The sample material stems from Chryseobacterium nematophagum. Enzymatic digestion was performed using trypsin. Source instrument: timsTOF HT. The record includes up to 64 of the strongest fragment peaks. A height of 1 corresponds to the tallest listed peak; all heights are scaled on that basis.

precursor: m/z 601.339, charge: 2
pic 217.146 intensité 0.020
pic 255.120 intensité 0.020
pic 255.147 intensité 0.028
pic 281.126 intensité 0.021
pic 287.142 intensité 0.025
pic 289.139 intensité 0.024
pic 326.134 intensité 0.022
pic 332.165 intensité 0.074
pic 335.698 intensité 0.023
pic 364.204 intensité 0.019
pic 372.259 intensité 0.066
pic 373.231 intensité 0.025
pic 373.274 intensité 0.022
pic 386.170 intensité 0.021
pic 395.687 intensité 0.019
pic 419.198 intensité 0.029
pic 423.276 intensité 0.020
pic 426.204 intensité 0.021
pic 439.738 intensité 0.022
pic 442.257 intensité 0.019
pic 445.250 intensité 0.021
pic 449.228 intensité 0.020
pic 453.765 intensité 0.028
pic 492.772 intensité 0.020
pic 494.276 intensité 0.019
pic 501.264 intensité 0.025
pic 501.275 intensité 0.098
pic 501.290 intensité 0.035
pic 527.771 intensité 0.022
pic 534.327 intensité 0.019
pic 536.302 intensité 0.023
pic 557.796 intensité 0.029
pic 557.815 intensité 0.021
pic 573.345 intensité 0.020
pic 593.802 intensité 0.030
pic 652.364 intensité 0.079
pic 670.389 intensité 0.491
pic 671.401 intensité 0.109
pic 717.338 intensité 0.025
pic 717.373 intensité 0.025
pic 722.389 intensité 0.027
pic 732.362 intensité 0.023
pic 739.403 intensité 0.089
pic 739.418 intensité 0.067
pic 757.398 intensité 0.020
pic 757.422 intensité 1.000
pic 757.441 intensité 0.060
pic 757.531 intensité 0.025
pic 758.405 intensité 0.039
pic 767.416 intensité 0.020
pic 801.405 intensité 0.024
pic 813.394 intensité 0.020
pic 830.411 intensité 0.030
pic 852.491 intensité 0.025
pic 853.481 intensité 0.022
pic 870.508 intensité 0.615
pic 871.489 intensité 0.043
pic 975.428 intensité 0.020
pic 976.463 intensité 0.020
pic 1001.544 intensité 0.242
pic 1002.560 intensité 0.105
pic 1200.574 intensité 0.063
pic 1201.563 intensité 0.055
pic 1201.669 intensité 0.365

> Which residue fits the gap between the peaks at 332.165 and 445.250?
The step is 113.085; leucine or isoleucine (L/I) has residue mass 113.084 and matches it.

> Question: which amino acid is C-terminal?
That is lysine (K).

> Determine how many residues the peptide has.
The peptide is 11 residues long.

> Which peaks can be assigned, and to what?
372.259: y3 +PKK
573.345: y5 +NS
670.389: y6 +P
335.698: y6(2+)
757.422: y7 +S
870.508: y8 +L
1001.544: y9 +M
501.275: y9(2+)
557.815: y10(2+) +L
332.165: b3 +SLM
445.250: b4 +L
830.411: b8
739.403: y7-H2O
852.491: y8-H2O
853.481: y8-NH3
492.772: y9-NH3(2+)
813.394: b8-NH3
1201.669: p
386.170: internal SPNS

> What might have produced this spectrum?
SLMLSPNSPKK
Estimated confidence: 99%

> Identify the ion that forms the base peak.
The signal at m/z 757.422 is annotated y7: the last 7 residues (SPNSPKK), charge 1+.

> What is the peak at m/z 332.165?
The peak at m/z 332.165 is the ion b3, which here means the first 3 residues (SLM), charge 1+.

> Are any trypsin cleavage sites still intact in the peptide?
1, on the C-terminal side of K10.

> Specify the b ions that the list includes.
b3, b4 and b8.